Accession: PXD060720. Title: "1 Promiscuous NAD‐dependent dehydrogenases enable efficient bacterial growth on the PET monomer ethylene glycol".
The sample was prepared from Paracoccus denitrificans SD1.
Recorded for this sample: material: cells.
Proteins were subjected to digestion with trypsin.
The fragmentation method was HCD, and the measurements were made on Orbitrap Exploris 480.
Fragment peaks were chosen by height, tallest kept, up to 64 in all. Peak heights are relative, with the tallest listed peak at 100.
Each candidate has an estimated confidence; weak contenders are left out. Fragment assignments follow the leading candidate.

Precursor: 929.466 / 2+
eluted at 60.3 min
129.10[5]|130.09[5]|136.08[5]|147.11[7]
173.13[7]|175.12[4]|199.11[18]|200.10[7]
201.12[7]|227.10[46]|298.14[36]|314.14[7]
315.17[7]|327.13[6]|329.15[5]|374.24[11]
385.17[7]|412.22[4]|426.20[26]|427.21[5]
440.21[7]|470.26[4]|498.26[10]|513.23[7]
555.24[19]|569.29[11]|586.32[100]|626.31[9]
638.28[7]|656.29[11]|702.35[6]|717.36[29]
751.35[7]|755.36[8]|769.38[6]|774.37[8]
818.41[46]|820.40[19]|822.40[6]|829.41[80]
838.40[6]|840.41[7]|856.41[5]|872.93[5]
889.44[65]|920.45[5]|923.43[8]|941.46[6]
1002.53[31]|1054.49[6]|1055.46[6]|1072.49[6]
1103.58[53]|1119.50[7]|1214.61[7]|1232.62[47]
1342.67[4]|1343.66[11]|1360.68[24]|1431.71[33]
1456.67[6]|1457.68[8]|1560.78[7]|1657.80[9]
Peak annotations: y1-H2O 129.10; y1-NH3 130.09; y1 147.11; a2 173.13; PE-CO internal 199.11; AQ internal 200.10; b2 201.12; PE internal 227.10; PEA internal 298.14; SPE internal 314.14; PDN internal 327.13; EAQ internal 329.15; y3 374.24; SPEA internal 385.17; PEAQ internal 426.20; PDNL internal 440.21; a5 470.26; b5 498.26; PEAQE internal 555.24; y5-NH3 569.29; y5 586.32; b6 626.31; PEAQET internal 656.29; y6 717.36; b7 755.36; y7 818.41; y15-H2O++ 820.40; y15++ 829.41; b8-H2O 838.40; b8 856.41; y16++ 872.93; y8 889.44; y9 1002.53; y10 1103.58; y11-H2O 1214.61; y11 1232.62; y12-H2O 1342.67; y12-NH3 1343.66; y12 1360.68; y13 1431.71; y15 1657.80
Ranking:
1. LSPEAQETLATMPDNLK (prob. 99%)
Modifications: none; Formula: C79H132N20O29S; Theoretical neutral mass: 1856.9190 Da; Share of listed intensity explained: 85%; Backbone bonds with an ion: 13 of 16; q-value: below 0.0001; Protein: Putative ABC transporter binding protein component (Pden_4603, A1BAX2); Organism: Paracoccus denitrificans